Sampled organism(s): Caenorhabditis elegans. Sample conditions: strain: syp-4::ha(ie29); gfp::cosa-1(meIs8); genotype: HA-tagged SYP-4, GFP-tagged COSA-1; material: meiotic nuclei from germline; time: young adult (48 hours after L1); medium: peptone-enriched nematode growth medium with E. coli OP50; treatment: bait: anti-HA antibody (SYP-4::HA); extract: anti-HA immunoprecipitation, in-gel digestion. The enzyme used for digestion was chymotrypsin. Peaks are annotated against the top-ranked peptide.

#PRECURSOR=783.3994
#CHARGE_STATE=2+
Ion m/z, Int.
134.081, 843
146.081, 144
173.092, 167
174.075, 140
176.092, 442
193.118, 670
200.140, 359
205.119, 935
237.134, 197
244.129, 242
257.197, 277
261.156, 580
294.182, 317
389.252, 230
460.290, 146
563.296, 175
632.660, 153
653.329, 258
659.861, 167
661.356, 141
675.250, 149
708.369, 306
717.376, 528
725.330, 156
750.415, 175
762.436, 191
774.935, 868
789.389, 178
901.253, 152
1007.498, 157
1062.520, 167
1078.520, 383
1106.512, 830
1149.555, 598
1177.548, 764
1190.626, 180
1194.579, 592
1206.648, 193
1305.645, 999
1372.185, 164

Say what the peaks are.
b2+ 244.129
y2+ 261.156
y3+ 389.252
y4+ 460.290
b4+ 563.296
b11++ 653.329
b12-H2O++ 708.369
b12++ 717.376
b6+ 789.389
a9+ 1078.520
b9+ 1106.512
a10+ 1149.555
b10+ 1177.548
b11+ 1305.645

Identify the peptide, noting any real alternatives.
{"DKYRPESTEAKKN": "99%"}

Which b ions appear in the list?
b2, b4, b6, b9, b10, b11 and b12.

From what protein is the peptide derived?
Large ribosomal subunit protein eL8 (rpl-7A, Q966C6), residues 101 to 113.